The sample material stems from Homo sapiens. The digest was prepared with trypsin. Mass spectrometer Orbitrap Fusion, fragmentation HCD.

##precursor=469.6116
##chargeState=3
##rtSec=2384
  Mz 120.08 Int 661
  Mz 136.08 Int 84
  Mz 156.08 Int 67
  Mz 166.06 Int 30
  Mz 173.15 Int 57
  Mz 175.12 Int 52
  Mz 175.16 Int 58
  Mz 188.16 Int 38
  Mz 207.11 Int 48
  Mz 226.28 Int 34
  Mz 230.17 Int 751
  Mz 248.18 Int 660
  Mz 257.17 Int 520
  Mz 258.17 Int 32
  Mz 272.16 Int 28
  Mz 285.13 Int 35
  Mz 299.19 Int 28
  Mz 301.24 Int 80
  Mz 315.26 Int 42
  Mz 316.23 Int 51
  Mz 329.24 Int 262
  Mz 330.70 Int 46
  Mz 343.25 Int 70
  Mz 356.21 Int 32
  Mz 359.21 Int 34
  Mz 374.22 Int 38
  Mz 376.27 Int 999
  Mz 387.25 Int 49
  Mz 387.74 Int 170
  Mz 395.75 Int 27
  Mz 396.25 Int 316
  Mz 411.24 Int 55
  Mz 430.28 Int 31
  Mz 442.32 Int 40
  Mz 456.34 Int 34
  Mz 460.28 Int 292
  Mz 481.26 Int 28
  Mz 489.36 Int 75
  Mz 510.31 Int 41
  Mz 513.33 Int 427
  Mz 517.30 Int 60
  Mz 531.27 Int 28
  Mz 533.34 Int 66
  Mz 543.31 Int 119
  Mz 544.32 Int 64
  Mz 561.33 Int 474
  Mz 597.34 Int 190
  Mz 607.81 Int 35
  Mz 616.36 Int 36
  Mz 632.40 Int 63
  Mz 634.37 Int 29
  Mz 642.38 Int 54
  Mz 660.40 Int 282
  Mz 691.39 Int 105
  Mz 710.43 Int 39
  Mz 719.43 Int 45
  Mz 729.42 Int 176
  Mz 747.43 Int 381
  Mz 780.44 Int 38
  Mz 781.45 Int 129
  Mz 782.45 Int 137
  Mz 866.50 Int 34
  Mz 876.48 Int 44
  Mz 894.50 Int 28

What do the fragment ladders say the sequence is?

The precursor, m/z 469.6116 with charge state 3+, has neutral mass 1405.813 Da.

With a proton (1.007) as the starting point, the b ladder from the N-terminus reads:
b1 329.24: +328.23 = V with the terminal +229.16
b2 460.28: +131.04 = M
b3 561.33: +101.05 = T
b4 660.40: +99.07 = V
b5 747.43: +87.03 = S
b6 894.50: +147.07 = F
How far from the last b ion to MH+ minus water? 494.31 = a gap that may be H + K(+229.16) (this step gives no order)

So far the sequence reads [TMT6plex]-VMTVSF[494.31], with masses in place of the unread parts.

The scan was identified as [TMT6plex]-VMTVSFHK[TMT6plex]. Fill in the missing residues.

Gap 494.31 -> HK[TMT6plex] (494.317)
Total: 1405.816 Da calculated, 1405.813 Da from the precursor.

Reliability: very strong
Assigned peaks: 376.27 y1, 513.33 y2, 257.17 y2^2, 330.70 y3^2, 374.22 y4^2, 329.24 b1, 460.28 b2, 561.33 b3, 660.40 b4, 747.43 b5, 894.50 b6, 543.31 b3-18, 642.38 b4-18, 729.42 b5-18, 876.48 b6-18, 301.24 a1, 632.40 a4, 719.43 a5, 866.50 a6, 285.13 int(FH), 120.08 immonium F, 230.17 tag ion